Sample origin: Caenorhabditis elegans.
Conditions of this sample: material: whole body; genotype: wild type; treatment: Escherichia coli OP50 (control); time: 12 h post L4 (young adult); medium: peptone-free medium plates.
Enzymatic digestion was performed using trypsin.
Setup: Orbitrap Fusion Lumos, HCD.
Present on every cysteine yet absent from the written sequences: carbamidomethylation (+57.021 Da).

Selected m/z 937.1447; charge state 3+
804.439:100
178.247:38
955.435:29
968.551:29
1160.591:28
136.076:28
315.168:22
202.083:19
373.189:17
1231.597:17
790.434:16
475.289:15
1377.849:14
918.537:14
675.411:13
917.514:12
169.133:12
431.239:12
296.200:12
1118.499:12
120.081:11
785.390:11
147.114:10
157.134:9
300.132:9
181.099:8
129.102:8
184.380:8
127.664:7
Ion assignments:
mz,ion
120.081,Imm-F
129.102,y1-H2O
136.076,Imm-Y
147.114,y1
202.083,b2
300.132,internal-GQN
315.168,b3
373.189,internal-PFQ
431.239,y9++
475.289,y5
675.411,y7
785.390,b8-NH3
790.434,y8
1160.591,y12
Assignment: SNLIGM(+15.99)GIIPFQYQAGQNADSLGLTGK - strong
Mods: oxidation on M6
Molecular formula: C123H197N33O40S
Backbone bonds with an ion: 8 of 26
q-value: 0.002
Observed mass: 2808.412 Da
Stretches of unproven order: S1-N2, I4-A15, G16-N18, S21-L22, G23-G26